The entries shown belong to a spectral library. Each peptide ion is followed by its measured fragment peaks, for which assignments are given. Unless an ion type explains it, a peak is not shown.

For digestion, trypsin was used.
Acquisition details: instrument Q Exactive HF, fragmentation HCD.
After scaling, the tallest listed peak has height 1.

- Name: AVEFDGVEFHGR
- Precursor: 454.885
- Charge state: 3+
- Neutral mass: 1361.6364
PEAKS
120.080 <0.631> <imm(F)>
143.117 <1.000> <a2>
171.112 <0.182> <b2>
175.118 <0.385> <y1>
232.140 <0.177> <y2>
369.197 <0.183> <y3>
401.202 <0.120> <y7++>
516.265 <0.272> <y4>
645.307 <0.519> <y5>
801.397 <0.285> <y7>
916.423 <0.304> <y8>
END
Posterior probability: 99%

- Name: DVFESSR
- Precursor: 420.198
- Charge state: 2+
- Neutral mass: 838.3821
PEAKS
120.081 <0.380> <imm(F)>
158.092 <0.035> <y1-NH3>
175.118 <0.166> <y1>
187.107 <1.000> <a2>
215.102 <0.096> <b2>
245.124 <0.035> <y2-NH3>
249.122 <0.088> <internal FE-CO>
277.117 <0.038> <internal FE>
332.155 <0.035> <y3-NH3>
349.182 <0.281> <y3>
460.214 <0.049> <y4-H2O>
478.224 <0.286> <y4>
607.284 <0.022> <y5-H2O>
608.266 <0.030> <y5-NH3>
625.292 <0.704> <y5>
END
Posterior probability: 98%

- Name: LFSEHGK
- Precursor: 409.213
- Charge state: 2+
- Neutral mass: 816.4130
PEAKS
110.072 <0.247> <imm(H)>
120.081 <1.000> <imm(F)>
129.102 <0.272> <y1-H2O>
130.086 <0.152> <y1-NH3>
147.113 <0.166> <y1>
195.087 <0.106> <internal HG>
204.134 <0.133> <y2>
233.165 <0.649> <a2>
261.159 <0.053> <b2>
267.108 <0.062> <internal EH>
323.182 <0.061> <y3-H2O>
336.129 <0.104> <internal SEH-H2O>
341.193 <0.427> <y3>
352.671 <0.072> <y6++>
354.140 <0.175> <internal SEH>
411.162 <0.095> <internal SEHG>
470.235 <0.058> <y4>
501.207 <0.074> <internal FSEH>
539.258 <0.103> <y5-H2O>
557.267 <0.911> <y5>
686.324 <0.134> <y6-H2O>
704.336 <0.697> <y6>
END
Posterior probability: 99%